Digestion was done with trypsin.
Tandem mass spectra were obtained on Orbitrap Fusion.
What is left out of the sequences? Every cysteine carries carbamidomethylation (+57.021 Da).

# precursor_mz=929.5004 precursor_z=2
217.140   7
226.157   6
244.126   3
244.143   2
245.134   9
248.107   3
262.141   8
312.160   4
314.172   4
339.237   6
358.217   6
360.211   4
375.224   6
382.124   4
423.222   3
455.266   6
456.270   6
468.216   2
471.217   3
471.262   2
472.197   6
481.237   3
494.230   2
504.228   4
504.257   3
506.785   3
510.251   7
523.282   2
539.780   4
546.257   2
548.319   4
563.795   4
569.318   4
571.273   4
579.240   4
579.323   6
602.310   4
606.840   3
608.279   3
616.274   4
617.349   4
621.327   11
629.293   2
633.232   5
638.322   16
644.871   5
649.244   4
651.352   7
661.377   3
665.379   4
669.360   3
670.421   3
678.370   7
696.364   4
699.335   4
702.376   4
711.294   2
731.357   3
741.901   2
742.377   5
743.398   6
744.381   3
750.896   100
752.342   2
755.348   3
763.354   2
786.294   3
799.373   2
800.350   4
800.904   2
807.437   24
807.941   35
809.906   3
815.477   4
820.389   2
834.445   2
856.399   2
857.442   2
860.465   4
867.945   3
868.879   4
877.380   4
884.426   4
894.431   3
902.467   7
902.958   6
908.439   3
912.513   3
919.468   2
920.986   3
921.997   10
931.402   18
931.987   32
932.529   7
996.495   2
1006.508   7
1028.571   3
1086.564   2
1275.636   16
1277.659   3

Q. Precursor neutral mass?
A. 1856.986 Da, calculated as (m/z − 1.00728) × 2.

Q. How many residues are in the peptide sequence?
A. Length: 17 residues.

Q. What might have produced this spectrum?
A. MIIPKPTASSSQLEIDK (confident, 99%)

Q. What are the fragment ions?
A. 217.140 = a(2), 244.126 = y(2)-H2O, 245.134 = b(2), 262.141 = y(2), 339.237 = internal IPK, 358.217 = b(3), 375.224 = y(3), 455.266 = b(4), 504.257 = y(4), 617.349 = y(5), 621.327 = b(12)++, 638.322 = y(12)++, 669.360 = b(13)-NH3++, 702.376 = y(13)++, 741.901 = y(14)-H2O++, 742.377 = y(14)-NH3++, 750.896 = y(14)++, 807.437 = y(15)++, 807.941 = y(15)++ iso1, 919.468 = y(8), 920.986 = precursor-NH3++, 1006.508 = y(9), 1275.636 = y(12)

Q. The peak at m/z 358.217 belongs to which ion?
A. The signal at m/z 358.217 is annotated b(3): the first 3 residues (MII), charge 1+.